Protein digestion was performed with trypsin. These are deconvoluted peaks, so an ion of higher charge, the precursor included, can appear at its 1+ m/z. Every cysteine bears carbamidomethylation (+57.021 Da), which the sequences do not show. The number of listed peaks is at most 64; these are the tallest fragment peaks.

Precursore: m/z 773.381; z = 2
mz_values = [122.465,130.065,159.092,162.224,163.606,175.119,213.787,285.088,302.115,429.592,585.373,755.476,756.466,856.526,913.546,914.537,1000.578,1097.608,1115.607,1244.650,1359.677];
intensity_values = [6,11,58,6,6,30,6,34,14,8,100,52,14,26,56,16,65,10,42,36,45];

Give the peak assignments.
175.12 = y1 +R, 585.37 = y5, 755.48 = y7 +GL, 856.53 = y8 +T, 913.55 = y9 +G, 1000.58 = y10 +S, 1115.61 = y11 +D, 1244.65 = y12 +E, 1359.68 = y13 +D, 302.12 = b2 +WD, 159.09 = immonium W

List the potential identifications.
WDEDSGTGLPVTLR
Certainty: very strong

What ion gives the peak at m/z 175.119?
The ion y1 accounts for m/z 175.119: the last residue (R), charge 1+.